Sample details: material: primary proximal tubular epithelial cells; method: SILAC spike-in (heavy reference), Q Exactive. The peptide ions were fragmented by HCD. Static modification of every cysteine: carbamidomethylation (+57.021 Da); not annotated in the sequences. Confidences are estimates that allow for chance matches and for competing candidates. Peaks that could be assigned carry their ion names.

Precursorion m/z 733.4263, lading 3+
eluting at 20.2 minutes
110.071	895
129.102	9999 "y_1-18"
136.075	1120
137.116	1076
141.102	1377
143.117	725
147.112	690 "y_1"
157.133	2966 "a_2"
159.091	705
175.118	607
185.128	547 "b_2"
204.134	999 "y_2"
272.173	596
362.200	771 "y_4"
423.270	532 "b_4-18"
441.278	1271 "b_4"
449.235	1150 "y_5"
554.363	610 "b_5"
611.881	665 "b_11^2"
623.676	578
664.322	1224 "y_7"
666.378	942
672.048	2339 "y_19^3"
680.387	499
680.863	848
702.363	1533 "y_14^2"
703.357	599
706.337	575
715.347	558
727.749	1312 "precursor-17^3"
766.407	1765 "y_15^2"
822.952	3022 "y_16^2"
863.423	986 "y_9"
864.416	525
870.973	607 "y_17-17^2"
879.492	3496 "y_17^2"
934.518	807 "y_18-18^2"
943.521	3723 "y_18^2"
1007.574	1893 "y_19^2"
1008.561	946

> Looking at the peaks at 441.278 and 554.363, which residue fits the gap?
The spacing comes out at 113.085. That corresponds to leucine or isoleucine (L/I), residue mass 113.084.

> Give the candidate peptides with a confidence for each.
AIKQIIKGRDVIAQSQSGTGK (confidence 99%)